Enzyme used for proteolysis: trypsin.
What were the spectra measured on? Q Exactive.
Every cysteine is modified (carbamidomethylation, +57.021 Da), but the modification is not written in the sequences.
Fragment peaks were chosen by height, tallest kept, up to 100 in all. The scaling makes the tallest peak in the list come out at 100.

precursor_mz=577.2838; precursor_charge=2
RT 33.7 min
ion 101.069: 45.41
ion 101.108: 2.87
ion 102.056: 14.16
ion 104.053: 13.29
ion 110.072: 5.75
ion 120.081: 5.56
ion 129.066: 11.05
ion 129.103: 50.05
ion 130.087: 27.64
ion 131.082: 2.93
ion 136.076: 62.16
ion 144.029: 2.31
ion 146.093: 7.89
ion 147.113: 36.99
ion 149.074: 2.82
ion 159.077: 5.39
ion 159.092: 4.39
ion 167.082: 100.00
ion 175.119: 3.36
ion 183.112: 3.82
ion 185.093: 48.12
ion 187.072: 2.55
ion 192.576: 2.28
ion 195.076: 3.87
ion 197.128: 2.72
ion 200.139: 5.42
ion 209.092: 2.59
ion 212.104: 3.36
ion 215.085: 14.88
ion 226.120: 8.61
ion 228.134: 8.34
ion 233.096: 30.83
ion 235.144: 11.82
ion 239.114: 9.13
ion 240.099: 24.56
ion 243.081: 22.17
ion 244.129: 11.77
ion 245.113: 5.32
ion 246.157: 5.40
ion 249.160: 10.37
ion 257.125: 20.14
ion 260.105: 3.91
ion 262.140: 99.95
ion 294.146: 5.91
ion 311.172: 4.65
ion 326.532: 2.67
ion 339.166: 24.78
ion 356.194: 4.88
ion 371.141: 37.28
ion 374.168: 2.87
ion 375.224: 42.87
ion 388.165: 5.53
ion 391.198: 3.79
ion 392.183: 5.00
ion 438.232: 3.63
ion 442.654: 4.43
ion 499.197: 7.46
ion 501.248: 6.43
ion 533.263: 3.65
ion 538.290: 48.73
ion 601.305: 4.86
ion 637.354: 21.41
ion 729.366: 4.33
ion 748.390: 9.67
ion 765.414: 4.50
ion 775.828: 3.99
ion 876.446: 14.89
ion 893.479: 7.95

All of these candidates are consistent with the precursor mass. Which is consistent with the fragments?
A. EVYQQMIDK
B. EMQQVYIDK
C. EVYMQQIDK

EMQQVYIDK (B). A count of matched b and y ions gives 4 for A, 7 for B and 4 for C.

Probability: 99%
Labelled peaks: 101.11 (K immonium), 102.06 (a1), 104.05 (M immonium), 129.10 (y1-H2O), 130.09 (y1-NH3), 136.08 (Y immonium), 147.11 (y1), 200.14 (internal-QV-CO), 228.13 (internal-QV), 233.10 (a2), 243.08 (b2-H2O), 244.13 (y2-H2O), 245.11 (y2-NH3), 257.13 (internal-QQ), 260.11 (internal-MQ), 262.14 (y2), 356.19 (internal-QQV), 371.14 (b3-H2O), 375.22 (y3), 388.17 (internal-MQQ), 391.20 (internal-QVY), 392.18 (internal-YID), 438.23 (y7-H2O²⁺), 499.20 (b4-H2O), 538.29 (y4), 637.35 (y5), 748.39 (y6-NH3), 765.41 (y6), 876.45 (y7-NH3), 893.48 (y7)